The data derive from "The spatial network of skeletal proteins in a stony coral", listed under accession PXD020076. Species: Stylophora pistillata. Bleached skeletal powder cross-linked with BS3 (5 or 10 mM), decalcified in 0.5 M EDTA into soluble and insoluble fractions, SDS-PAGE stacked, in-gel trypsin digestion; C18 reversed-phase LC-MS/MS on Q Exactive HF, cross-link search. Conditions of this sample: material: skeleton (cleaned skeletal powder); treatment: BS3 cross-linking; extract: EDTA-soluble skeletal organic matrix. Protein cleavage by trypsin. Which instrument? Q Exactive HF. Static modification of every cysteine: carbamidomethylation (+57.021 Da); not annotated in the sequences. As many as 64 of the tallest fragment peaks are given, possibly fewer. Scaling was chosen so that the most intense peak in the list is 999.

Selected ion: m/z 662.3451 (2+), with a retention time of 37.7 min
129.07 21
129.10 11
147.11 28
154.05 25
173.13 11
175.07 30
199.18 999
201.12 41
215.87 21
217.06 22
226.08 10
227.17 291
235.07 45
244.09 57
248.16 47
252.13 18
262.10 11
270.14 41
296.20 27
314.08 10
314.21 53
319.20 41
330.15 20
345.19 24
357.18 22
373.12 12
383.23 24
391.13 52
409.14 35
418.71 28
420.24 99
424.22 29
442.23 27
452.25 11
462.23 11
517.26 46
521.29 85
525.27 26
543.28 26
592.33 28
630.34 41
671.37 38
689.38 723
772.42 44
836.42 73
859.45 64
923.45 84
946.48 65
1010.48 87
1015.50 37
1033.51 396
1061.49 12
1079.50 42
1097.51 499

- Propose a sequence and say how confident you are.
  LISSSM(+15.99)PATTATK, secure, 99%

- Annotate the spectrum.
  129.10 y1-H2O+
147.11 y1+
173.13 internal-IS-CO
175.07 internal-SS
199.18 a2+
201.12 internal-IS
217.06 internal-SM(+15.99)-H2O
227.17 b2+
235.07 internal-SM(+15.99)
244.09 internal-SSS-H2O
248.16 y2+
252.13 internal-PAT-H2O
262.10 internal-SSS
270.14 internal-PAT
296.20 b3-H2O+
314.21 b3+
319.20 y3+
345.19 y7++
383.23 b4-H2O+
409.14 internal-SSSM(+15.99)
418.71 y8++
420.24 y4+
442.23 internal-PATTA
462.23 y9++
521.29 y5+
543.28 internal-PATTAT
592.33 y6+
630.34 prec-CH4SO++
671.37 y7-H2O+
689.38 y7+
772.42 y8-CH4SO+
836.42 y8+
859.45 y9-CH4SO+
923.45 y9+
946.48 y10-CH4SO+
1010.48 y10+
1033.51 y11-CH4SO+
1079.50 y11-H2O+
1097.51 y11+